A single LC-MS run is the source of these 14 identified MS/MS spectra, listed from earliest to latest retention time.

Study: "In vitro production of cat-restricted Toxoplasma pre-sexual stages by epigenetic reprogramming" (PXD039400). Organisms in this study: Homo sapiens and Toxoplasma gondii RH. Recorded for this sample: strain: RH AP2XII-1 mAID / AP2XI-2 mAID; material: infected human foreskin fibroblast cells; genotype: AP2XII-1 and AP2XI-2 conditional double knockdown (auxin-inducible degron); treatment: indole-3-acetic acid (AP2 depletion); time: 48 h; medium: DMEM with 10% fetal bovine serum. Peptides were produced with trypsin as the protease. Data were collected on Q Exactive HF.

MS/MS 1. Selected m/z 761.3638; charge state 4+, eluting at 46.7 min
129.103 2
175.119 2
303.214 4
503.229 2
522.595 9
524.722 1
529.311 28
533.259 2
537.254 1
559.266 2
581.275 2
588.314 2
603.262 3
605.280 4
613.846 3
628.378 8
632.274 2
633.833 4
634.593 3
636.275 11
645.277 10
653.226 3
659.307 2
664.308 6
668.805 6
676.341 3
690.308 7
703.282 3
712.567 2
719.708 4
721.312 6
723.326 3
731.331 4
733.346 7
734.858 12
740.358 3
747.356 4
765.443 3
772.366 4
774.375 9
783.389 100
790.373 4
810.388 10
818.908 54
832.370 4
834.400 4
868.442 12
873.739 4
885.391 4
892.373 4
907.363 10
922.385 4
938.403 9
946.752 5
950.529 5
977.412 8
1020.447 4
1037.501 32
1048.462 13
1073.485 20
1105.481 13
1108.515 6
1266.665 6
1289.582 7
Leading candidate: DKETESATDAGTTVAPSDTQSNAHVPEKR, almost certain
Assigned peaks:
129.103 2 none
175.119 2 y1
303.214 4 y2
503.229 2 none
522.595 9 y14 3+
524.722 1 b10 2+
529.311 28 y4
533.259 2 none
537.254 1 none
559.266 2 none
581.275 2 none
588.314 2 none
603.262 3 b5
605.280 4 none
613.846 3 none
628.378 8 y5
632.274 2 none
633.833 4 y11 2+
634.593 3 none
636.275 11 none
645.277 10 b13-H2O 2+
653.226 3 none
659.307 2 none
664.308 6 none
668.805 6 none
676.341 3 none
690.308 7 b6
703.282 3 none
712.567 2 none
719.708 4 none
721.312 6 none
723.326 3 none
731.331 4 none
733.346 7 none
734.858 12 y13 2+
740.358 3 none
747.356 4 none
765.443 3 y6
772.366 4 none
774.375 9 y14-H2O 2+
783.389 100 y14 2+
790.373 4 none
810.388 10 y15-NH3 2+
818.908 54 y15 2+
832.370 4 none
834.400 4 none
868.442 12 y16 2+
873.739 4 none
885.391 4 none
892.373 4 none
907.363 10 none
922.385 4 none
938.403 9 none
946.752 5 none
950.529 5 y8
977.412 8 b9
1020.447 4 a10
1037.501 32 none
1048.462 13 b10
1073.485 20 none
1105.481 13 b11
1108.515 6 none
1266.665 6 y11
1289.582 7 none

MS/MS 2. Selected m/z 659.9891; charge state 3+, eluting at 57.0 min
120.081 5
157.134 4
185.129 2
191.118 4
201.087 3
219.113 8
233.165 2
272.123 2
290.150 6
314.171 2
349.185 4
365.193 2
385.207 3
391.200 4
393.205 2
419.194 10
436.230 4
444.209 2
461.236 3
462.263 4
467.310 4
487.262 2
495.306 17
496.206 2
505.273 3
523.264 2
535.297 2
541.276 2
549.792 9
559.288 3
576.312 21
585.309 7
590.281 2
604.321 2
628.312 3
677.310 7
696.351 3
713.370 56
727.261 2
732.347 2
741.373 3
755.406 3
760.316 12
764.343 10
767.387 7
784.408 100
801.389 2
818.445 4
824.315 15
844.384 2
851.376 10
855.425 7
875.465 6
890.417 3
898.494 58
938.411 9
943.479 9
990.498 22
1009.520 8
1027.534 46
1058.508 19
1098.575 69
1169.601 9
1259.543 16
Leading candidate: ALVGAVHASSFSSSSEQDAK, highly likely
Assigned peaks:
120.081 5 imm F
157.134 4 a2
185.129 2 b2
191.118 4 none
201.087 3 none
219.113 8 none
233.165 2 none
272.123 2 none
290.150 6 none
314.171 2 none
349.185 4 none
365.193 2 none
385.207 3 none
391.200 4 none
393.205 2 none
419.194 10 none
436.230 4 none
444.209 2 y4-NH3
461.236 3 y4
462.263 4 none
467.310 4 none
487.262 2 none
495.306 17 none
496.206 2 none
505.273 3 none
523.264 2 none
535.297 2 none
541.276 2 none
549.792 9 none
559.288 3 none
576.312 21 none
585.309 7 none
590.281 2 y5
604.321 2 none
628.312 3 none
677.310 7 y6
696.351 3 none
713.370 56 none
727.261 2 none
732.347 2 none
741.373 3 none
755.406 3 none
760.316 12 none
764.343 10 y7
767.387 7 none
784.408 100 none
801.389 2 none
818.445 4 none
824.315 15 none
844.384 2 none
851.376 10 y8
855.425 7 none
875.465 6 none
890.417 3 none
898.494 58 none
938.411 9 y9
943.479 9 none
990.498 22 none
1009.520 8 none
1027.534 46 none
1058.508 19 none
1098.575 69 none
1169.601 9 none
1259.543 16 y12

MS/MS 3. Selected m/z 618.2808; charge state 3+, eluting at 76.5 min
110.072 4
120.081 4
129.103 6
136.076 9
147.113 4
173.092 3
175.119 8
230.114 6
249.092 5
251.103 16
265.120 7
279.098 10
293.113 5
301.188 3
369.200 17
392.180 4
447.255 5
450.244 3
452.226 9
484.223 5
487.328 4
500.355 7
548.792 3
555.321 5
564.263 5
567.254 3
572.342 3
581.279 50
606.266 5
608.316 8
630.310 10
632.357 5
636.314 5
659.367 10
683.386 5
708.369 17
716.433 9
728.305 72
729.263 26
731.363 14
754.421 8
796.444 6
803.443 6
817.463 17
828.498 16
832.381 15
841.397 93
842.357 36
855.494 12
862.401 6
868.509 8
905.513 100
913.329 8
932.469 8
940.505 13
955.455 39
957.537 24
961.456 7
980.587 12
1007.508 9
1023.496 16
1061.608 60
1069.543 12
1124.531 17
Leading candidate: YEAGDTM(ox)EVLFPDGHR, highly likely
Assigned peaks:
110.072 4 imm H
120.081 4 imm F
129.103 6 none
136.076 9 imm Y
147.113 4 none
173.092 3 none
175.119 8 y1
230.114 6 none
249.092 5 none
251.103 16 none
265.120 7 a2
279.098 10 none
293.113 5 b2
301.188 3 none
369.200 17 y3
392.180 4 none
447.255 5 none
450.244 3 none
452.226 9 none
484.223 5 y4
487.328 4 none
500.355 7 none
548.792 3 none
555.321 5 none
564.263 5 none
567.254 3 none
572.342 3 none
581.279 50 y5
606.266 5 none
608.316 8 none
630.310 10 none
632.357 5 none
636.314 5 none
659.367 10 none
683.386 5 none
708.369 17 none
716.433 9 none
728.305 72 none
729.263 26 none
731.363 14 none
754.421 8 none
796.444 6 none
803.443 6 none
817.463 17 none
828.498 16 none
832.381 15 none
841.397 93 none
842.357 36 none
855.494 12 none
862.401 6 none
868.509 8 none
905.513 100 none
913.329 8 b8
932.469 8 none
940.505 13 y8
955.455 39 none
957.537 24 none
961.456 7 none
980.587 12 none
1007.508 9 none
1023.496 16 none
1061.608 60 none
1069.543 12 y9
1124.531 17 none

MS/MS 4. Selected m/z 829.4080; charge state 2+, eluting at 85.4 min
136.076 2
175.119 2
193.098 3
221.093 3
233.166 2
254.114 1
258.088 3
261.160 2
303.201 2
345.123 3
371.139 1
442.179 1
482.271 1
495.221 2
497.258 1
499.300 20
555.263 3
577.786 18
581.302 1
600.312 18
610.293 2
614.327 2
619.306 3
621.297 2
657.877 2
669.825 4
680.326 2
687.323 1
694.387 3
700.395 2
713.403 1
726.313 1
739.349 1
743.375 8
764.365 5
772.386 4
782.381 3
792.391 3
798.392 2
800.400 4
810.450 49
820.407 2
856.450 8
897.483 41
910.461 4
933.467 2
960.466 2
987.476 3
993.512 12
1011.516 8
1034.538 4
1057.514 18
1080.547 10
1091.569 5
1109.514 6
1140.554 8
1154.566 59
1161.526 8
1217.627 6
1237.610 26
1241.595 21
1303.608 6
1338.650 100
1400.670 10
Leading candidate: GYVPSPC(cam)SPLPVNDR, almost certain
Assigned peaks:
136.076 2 imm Y
175.119 2 y1
193.098 3 a2
221.093 3 b2
233.166 2 none
254.114 1 none
258.088 3 none
261.160 2 none
303.201 2 none
345.123 3 int SPC(cam)
371.139 1 none
442.179 1 int PSPC(cam)
482.271 1 none
495.221 2 none
497.258 1 none
499.300 20 none
555.263 3 int PC(cam)SPL
577.786 18 y10 2+
581.302 1 none
600.312 18 y5
610.293 2 none
614.327 2 none
619.306 3 none
621.297 2 y11 2+
657.877 2 none
669.825 4 y12 2+
680.326 2 none
687.323 1 none
694.387 3 none
700.395 2 none
713.403 1 none
726.313 1 none
739.349 1 none
743.375 8 none
764.365 5 none
772.386 4 none
782.381 3 none
792.391 3 none
798.392 2 none
800.400 4 none
810.450 49 y7
820.407 2 p-H2O 2+
856.450 8 none
897.483 41 y8
910.461 4 none
933.467 2 none
960.466 2 none
987.476 3 none
993.512 12 none
1011.516 8 none
1034.538 4 none
1057.514 18 y9
1080.547 10 none
1091.569 5 none
1109.514 6 none
1140.554 8 none
1154.566 59 y10
1161.526 8 none
1217.627 6 none
1237.610 26 none
1241.595 21 y11
1303.608 6 none
1338.650 100 y12
1400.670 10 none

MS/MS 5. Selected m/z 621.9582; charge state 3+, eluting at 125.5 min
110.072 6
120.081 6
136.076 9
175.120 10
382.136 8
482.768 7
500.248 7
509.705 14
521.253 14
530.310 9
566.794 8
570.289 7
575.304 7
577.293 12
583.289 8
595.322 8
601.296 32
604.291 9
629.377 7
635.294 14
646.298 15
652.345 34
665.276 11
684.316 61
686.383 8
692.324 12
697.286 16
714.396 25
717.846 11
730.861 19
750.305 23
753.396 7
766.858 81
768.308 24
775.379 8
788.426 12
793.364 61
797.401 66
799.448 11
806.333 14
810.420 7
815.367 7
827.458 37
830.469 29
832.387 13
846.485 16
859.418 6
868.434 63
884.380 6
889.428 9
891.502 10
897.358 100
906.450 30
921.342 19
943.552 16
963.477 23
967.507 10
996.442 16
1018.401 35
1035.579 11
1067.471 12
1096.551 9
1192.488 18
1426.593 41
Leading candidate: DHEVDTAEVALYNTMR, almost certain
Assigned peaks:
110.072 6 imm H
120.081 6 none
136.076 9 imm Y
175.120 10 y1
382.136 8 b3
482.768 7 none
500.248 7 none
509.705 14 none
521.253 14 y4
530.310 9 none
566.794 8 none
570.289 7 none
575.304 7 none
577.293 12 none
583.289 8 none
595.322 8 none
601.296 32 none
604.291 9 none
629.377 7 none
635.294 14 none
646.298 15 none
652.345 34 none
665.276 11 none
684.316 61 y5
686.383 8 none
692.324 12 y12 2+
697.286 16 b6
714.396 25 none
717.846 11 none
730.861 19 none
750.305 23 b7-H2O
753.396 7 none
766.858 81 none
768.308 24 b7
775.379 8 none
788.426 12 none
793.364 61 none
797.401 66 y6
799.448 11 none
806.333 14 none
810.420 7 none
815.367 7 none
827.458 37 none
830.469 29 none
832.387 13 none
846.485 16 none
859.418 6 none
868.434 63 y7
884.380 6 none
889.428 9 none
891.502 10 none
897.358 100 b8
906.450 30 none
921.342 19 none
943.552 16 none
963.477 23 none
967.507 10 y8
996.442 16 b9
1018.401 35 none
1035.579 11 none
1067.471 12 b10
1096.551 9 y9
1192.488 18 none
1426.593 41 none

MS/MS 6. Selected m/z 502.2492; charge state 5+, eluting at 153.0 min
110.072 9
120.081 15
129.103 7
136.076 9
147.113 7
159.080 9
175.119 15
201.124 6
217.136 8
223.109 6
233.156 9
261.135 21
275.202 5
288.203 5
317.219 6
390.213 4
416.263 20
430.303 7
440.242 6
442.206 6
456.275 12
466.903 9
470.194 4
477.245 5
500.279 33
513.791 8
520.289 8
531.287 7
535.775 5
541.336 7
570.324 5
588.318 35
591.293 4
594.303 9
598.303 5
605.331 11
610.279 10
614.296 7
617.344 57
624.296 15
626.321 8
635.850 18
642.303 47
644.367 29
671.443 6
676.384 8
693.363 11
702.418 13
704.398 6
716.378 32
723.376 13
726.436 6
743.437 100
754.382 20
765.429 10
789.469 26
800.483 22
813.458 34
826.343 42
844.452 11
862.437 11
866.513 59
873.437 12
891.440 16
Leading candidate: SEFNHPNPLSSINPEHLHYFK, highly likely
Assigned peaks:
110.072 9 imm H
120.081 15 imm F
129.103 7 y1-H2O
136.076 9 imm Y
147.113 7 y1
159.080 9 none
175.119 15 none
201.124 6 none
217.136 8 none
223.109 6 none
233.156 9 none
261.135 21 none
275.202 5 none
288.203 5 none
317.219 6 none
390.213 4 none
416.263 20 none
430.303 7 none
440.242 6 none
442.206 6 none
456.275 12 none
466.903 9 none
470.194 4 none
477.245 5 none
500.279 33 none
513.791 8 none
520.289 8 none
531.287 7 none
535.775 5 y8 2+
541.336 7 none
570.324 5 none
588.318 35 none
591.293 4 none
594.303 9 y4
598.303 5 none
605.331 11 none
610.279 10 none
614.296 7 none
617.344 57 none
624.296 15 none
626.321 8 none
635.850 18 none
642.303 47 none
644.367 29 none
671.443 6 none
676.384 8 none
693.363 11 none
702.418 13 none
704.398 6 none
716.378 32 none
723.376 13 none
726.436 6 none
743.437 100 none
754.382 20 none
765.429 10 none
789.469 26 none
800.483 22 none
813.458 34 none
826.343 42 b7
844.452 11 y6
862.437 11 none
866.513 59 none
873.437 12 none
891.440 16 none

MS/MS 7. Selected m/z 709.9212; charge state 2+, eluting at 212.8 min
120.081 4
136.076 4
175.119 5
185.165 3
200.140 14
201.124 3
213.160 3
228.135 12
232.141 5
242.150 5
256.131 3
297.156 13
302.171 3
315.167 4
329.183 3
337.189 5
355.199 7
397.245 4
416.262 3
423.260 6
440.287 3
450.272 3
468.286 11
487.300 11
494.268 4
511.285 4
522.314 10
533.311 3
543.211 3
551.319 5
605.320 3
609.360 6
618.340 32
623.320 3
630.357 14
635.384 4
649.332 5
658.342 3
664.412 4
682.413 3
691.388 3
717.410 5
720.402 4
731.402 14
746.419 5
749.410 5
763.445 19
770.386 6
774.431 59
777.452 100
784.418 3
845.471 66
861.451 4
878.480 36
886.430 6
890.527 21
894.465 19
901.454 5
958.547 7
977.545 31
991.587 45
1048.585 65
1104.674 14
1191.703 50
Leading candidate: NLSLTLPASVLYK, almost certain
Assigned peaks:
120.081 4 none
136.076 4 imm Y
175.119 5 none
185.165 3 none
200.140 14 a2
201.124 3 none
213.160 3 none
228.135 12 b2
232.141 5 none
242.150 5 none
256.131 3 int PAS
297.156 13 b3-H2O
302.171 3 int SLT
315.167 4 b3
329.183 3 none
337.189 5 none
355.199 7 int PASV
397.245 4 none
416.262 3 none
423.260 6 y3
440.287 3 none
450.272 3 none
468.286 11 int PASVL
487.300 11 none
494.268 4 none
511.285 4 b5-H2O
522.314 10 none
533.311 3 none
543.211 3 none
551.319 5 none
605.320 3 none
609.360 6 y5
618.340 32 none
623.320 3 none
630.357 14 none
635.384 4 none
649.332 5 none
658.342 3 none
664.412 4 none
682.413 3 none
691.388 3 none
717.410 5 none
720.402 4 none
731.402 14 none
746.419 5 none
749.410 5 none
763.445 19 none
770.386 6 none
774.431 59 none
777.452 100 y7
784.418 3 none
845.471 66 none
861.451 4 none
878.480 36 none
886.430 6 none
890.527 21 y8
894.465 19 none
901.454 5 none
958.547 7 none
977.545 31 none
991.587 45 y9
1048.585 65 none
1104.674 14 y10
1191.703 50 y11
Apparently also in the isolation window: VIESTQDLGNDLAGVMALQR (3+, m/z 710.70): 175.119 is y1; 213.160 is b2; 416.262 is y3; 487.300 is y4; 618.340 is y5; 658.342 is b6; 717.410 is y6; 774.431 is y7; 845.471 is y8; 958.547 is y9

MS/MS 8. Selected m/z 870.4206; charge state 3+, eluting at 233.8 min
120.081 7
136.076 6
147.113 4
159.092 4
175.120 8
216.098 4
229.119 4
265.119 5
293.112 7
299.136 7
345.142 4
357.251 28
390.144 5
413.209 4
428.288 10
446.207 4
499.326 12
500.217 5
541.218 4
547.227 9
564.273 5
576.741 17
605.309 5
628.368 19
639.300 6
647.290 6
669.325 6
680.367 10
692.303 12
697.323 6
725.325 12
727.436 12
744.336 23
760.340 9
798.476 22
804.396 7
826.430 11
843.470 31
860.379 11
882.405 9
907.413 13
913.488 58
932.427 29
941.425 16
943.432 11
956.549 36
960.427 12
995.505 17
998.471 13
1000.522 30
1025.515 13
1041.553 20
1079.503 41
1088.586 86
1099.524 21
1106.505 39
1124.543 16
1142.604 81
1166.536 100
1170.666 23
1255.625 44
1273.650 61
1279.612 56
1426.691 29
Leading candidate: YEWNVM(ox)NQAALMTQDAVEAAPIK, almost certain
Assigned peaks:
120.081 7 none
136.076 6 imm Y
147.113 4 y1
159.092 4 imm W
175.120 8 none
216.098 4 none
229.119 4 none
265.119 5 a2
293.112 7 b2
299.136 7 none
345.142 4 int TQD
357.251 28 y3
390.144 5 int M(ox)NQ
413.209 4 none
428.288 10 y4
446.207 4 none
499.326 12 y5
500.217 5 none
541.218 4 none
547.227 9 none
564.273 5 none
576.741 17 none
605.309 5 none
628.368 19 y6
639.300 6 none
647.290 6 none
669.325 6 none
680.367 10 none
692.303 12 b5
697.323 6 none
725.325 12 none
727.436 12 y7
744.336 23 none
760.340 9 none
798.476 22 y8
804.396 7 none
826.430 11 none
843.470 31 none
860.379 11 none
882.405 9 none
907.413 13 none
913.488 58 none
932.427 29 none
941.425 16 none
943.432 11 none
956.549 36 none
960.427 12 none
995.505 17 none
998.471 13 none
1000.522 30 none
1025.515 13 none
1041.553 20 y10
1079.503 41 none
1088.586 86 none
1099.524 21 none
1106.505 39 none
1124.543 16 none
1142.604 81 y11
1166.536 100 none
1170.666 23 none
1255.625 44 y12-H2O
1273.650 61 y12
1279.612 56 none
1426.691 29 none

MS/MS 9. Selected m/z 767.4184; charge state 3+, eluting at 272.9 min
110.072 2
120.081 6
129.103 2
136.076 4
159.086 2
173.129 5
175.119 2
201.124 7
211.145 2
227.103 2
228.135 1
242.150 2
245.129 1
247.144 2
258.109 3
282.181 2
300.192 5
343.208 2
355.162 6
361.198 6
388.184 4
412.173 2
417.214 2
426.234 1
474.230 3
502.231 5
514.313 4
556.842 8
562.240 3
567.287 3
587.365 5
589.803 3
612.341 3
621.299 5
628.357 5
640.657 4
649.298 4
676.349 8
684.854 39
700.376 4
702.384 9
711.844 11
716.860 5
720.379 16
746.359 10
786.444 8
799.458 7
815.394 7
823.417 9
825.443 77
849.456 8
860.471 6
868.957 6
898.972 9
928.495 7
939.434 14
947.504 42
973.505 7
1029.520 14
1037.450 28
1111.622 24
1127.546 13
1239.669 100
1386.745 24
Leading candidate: SIVLPEQFFPLTIDADRPNK, highly likely
Assigned peaks:
110.072 2 none
120.081 6 imm F
129.103 2 y1-H2O
136.076 4 none
159.086 2 none
173.129 5 a2
175.119 2 none
201.124 7 b2
211.145 2 none
227.103 2 none
228.135 1 none
242.150 2 none
245.129 1 none
247.144 2 none
258.109 3 none
282.181 2 b3-H2O
300.192 5 b3
343.208 2 none
355.162 6 int PEQ
361.198 6 none
388.184 4 none
412.173 2 none
417.214 2 none
426.234 1 none
474.230 3 none
502.231 5 int PEQF
514.313 4 y4
556.842 8 none
562.240 3 none
567.287 3 none
587.365 5 none
589.803 3 none
612.341 3 none
621.299 5 none
628.357 5 none
640.657 4 none
649.298 4 int PEQFF
676.349 8 none
684.854 39 y12-H2O 2+
700.376 4 y6
702.384 9 none
711.844 11 none
716.860 5 none
720.379 16 none
746.359 10 none
786.444 8 none
799.458 7 none
815.394 7 y7
823.417 9 none
825.443 77 none
849.456 8 none
860.471 6 none
868.957 6 none
898.972 9 none
928.495 7 y8
939.434 14 none
947.504 42 none
973.505 7 none
1029.520 14 y9
1037.450 28 none
1111.622 24 none
1127.546 13 none
1239.669 100 y11
1386.745 24 y12

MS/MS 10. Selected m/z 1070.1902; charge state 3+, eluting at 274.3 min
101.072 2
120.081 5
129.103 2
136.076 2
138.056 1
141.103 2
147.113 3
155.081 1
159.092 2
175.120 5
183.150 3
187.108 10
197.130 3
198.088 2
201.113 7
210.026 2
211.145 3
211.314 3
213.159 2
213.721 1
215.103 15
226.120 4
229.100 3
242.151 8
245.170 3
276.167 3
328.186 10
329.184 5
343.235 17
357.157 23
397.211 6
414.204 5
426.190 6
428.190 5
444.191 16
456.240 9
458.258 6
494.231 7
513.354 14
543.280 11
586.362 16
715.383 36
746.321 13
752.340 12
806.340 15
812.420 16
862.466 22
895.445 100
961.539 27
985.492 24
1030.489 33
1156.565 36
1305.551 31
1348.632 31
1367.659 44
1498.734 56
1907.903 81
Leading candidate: DVLQSPMQPLADNLSTMNYEVFEKDPVK, highly likely
Assigned peaks:
101.072 2 imm Q
120.081 5 imm F
129.103 2 y1-H2O
136.076 2 imm Y
138.056 1 none
141.103 2 none
147.113 3 y1
155.081 1 none
159.092 2 none
175.120 5 none
183.150 3 none
187.108 10 a2
197.130 3 none
198.088 2 none
201.113 7 none
210.026 2 none
211.145 3 none
211.314 3 none
213.159 2 none
213.721 1 none
215.103 15 b2
226.120 4 none
229.100 3 none
242.151 8 none
245.170 3 none
276.167 3 none
328.186 10 b3
329.184 5 int LQS
343.235 17 y3
357.157 23 int PMQ
397.211 6 int PLAD
414.204 5 none
426.190 6 none
428.190 5 none
444.191 16 int QSPM
456.240 9 b4
458.258 6 y4
494.231 7 none
513.354 14 none
543.280 11 b5
586.362 16 y5
715.383 36 none
746.321 13 none
752.340 12 none
806.340 15 none
812.420 16 none
862.466 22 y7
895.445 100 none
961.539 27 y8
985.492 24 none
1030.489 33 none
1156.565 36 none
1305.551 31 none
1348.632 31 none
1367.659 44 y11
1498.734 56 y12
1907.903 81 none

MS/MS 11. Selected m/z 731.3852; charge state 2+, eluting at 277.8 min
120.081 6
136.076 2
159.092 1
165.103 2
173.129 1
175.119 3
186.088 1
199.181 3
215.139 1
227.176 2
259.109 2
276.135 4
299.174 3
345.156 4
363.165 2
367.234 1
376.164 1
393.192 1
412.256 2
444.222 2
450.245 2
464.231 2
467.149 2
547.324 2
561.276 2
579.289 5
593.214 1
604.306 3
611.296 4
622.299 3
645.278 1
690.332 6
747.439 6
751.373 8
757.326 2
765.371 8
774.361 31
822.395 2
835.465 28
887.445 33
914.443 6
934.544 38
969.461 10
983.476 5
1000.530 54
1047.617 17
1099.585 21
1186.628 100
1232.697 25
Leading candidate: FQSVLIYFASMR, almost certain
Assigned peaks:
120.081 6 imm F
136.076 2 imm Y
159.092 1 none
165.103 2 none
173.129 1 none
175.119 3 y1
186.088 1 none
199.181 3 int LI-CO
215.139 1 none
227.176 2 int LI
259.109 2 b2-NH3
276.135 4 b2
299.174 3 none
345.156 4 b3-H2O
363.165 2 b3
367.234 1 none
376.164 1 y3-NH3
393.192 1 y3
412.256 2 none
444.222 2 y7 2+
450.245 2 none
464.231 2 y4
467.149 2 none
547.324 2 none
561.276 2 none
579.289 5 none
593.214 1 none
604.306 3 none
611.296 4 y5
622.299 3 none
645.278 1 none
690.332 6 none
747.439 6 none
751.373 8 none
757.326 2 y6-NH3
765.371 8 none
774.361 31 y6
822.395 2 none
835.465 28 none
887.445 33 y7
914.443 6 none
934.544 38 none
969.461 10 none
983.476 5 none
1000.530 54 y8
1047.617 17 none
1099.585 21 y9
1186.628 100 y10
1232.697 25 none

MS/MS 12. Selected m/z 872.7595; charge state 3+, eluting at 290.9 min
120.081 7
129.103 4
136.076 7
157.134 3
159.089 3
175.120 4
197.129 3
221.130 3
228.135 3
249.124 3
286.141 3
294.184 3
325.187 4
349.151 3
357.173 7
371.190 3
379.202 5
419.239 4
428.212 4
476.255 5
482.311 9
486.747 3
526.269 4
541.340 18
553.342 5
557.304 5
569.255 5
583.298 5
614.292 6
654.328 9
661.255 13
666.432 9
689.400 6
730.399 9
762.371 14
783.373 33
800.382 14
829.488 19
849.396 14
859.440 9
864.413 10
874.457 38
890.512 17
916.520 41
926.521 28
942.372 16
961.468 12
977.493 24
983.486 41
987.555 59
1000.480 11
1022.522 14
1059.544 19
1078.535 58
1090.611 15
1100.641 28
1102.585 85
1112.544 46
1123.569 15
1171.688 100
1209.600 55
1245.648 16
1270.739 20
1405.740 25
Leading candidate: LKEFVEALEDAC(cam)VETVEAGFMTK, highly likely
Assigned peaks:
120.081 7 imm F
129.103 4 y1-H2O
136.076 7 none
157.134 3 none
159.089 3 none
175.120 4 none
197.129 3 none
221.130 3 none
228.135 3 none
249.124 3 none
286.141 3 none
294.184 3 none
325.187 4 none
349.151 3 none
357.173 7 none
371.190 3 none
379.202 5 y3
419.239 4 none
428.212 4 none
476.255 5 none
482.311 9 none
486.747 3 none
526.269 4 y4
541.340 18 none
553.342 5 none
557.304 5 none
569.255 5 none
583.298 5 y5
614.292 6 none
654.328 9 y6
661.255 13 none
666.432 9 none
689.400 6 none
730.399 9 none
762.371 14 none
783.373 33 y7
800.382 14 none
829.488 19 none
849.396 14 none
859.440 9 none
864.413 10 y8-H2O
874.457 38 none
890.512 17 none
916.520 41 none
926.521 28 none
942.372 16 none
961.468 12 none
977.493 24 none
983.486 41 y9
987.555 59 none
1000.480 11 none
1022.522 14 none
1059.544 19 none
1078.535 58 none
1090.611 15 none
1100.641 28 none
1102.585 85 none
1112.544 46 y10
1123.569 15 none
1171.688 100 none
1209.600 55 none
1245.648 16 b11
1270.739 20 none
1405.740 25 none

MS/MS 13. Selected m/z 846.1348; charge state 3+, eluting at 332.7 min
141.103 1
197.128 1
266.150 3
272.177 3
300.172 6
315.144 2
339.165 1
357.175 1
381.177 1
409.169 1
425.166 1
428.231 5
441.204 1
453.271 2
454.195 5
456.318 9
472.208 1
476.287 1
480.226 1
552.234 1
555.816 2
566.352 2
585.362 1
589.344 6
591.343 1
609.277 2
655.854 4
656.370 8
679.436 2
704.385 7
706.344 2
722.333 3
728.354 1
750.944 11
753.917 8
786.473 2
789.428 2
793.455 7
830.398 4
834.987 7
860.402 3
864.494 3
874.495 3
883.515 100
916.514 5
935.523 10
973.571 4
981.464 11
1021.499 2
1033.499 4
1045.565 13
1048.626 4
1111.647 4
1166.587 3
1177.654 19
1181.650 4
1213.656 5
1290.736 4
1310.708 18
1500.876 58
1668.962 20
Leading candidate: LWQLDDPPAPLIELAAHAEPVIK, almost certain
Assigned peaks:
141.103 1 none
197.128 1 int PV
266.150 3 int PPA
272.177 3 a2
300.172 6 b2
315.144 2 int WQ
339.165 1 none
357.175 1 int QLD
381.177 1 int DPPA
409.169 1 none
425.166 1 int DDPP
428.231 5 b3
441.204 1 none
453.271 2 int PLIE
454.195 5 none
456.318 9 y4
472.208 1 none
476.287 1 int PPAPL
480.226 1 none
552.234 1 none
555.816 2 none
566.352 2 int PLIEL
585.362 1 y5
589.344 6 none
591.343 1 none
609.277 2 none
655.854 4 none
656.370 8 none
679.436 2 none
704.385 7 none
706.344 2 none
722.333 3 none
728.354 1 none
750.944 11 y14 2+
753.917 8 none
786.473 2 y15 2+
789.428 2 none
793.455 7 y7
830.398 4 none
834.987 7 y16 2+
860.402 3 none
864.494 3 y8
874.495 3 y17-H2O 2+
883.515 100 y17 2+
916.514 5 none
935.523 10 y9
973.571 4 none
981.464 11 none
1021.499 2 none
1033.499 4 none
1045.565 13 none
1048.626 4 y10
1111.647 4 none
1166.587 3 none
1177.654 19 y11
1181.650 4 none
1213.656 5 none
1290.736 4 y12
1310.708 18 none
1500.876 58 y14
1668.962 20 y16

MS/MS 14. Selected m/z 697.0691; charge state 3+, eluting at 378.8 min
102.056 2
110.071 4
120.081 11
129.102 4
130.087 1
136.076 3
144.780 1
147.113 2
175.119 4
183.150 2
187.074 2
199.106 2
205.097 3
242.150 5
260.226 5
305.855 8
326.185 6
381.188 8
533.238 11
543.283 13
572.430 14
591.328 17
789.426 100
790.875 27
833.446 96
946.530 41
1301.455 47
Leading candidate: TAHAPLIELLQIFVNQGPK, highly likely
Assigned peaks:
102.056 2 imm E
110.071 4 imm H
120.081 11 imm F
129.102 4 y1-H2O
130.087 1 y1-NH3
136.076 3 none
144.780 1 none
147.113 2 y1
175.119 4 none
183.150 2 none
187.074 2 none
199.106 2 none
205.097 3 none
242.150 5 int LQ
260.226 5 none
305.855 8 none
326.185 6 none
381.188 8 b4
533.238 11 none
543.283 13 y5
572.430 14 none
591.328 17 b6
789.426 100 y7
790.875 27 none
833.446 96 b8
946.530 41 b9
1301.455 47 none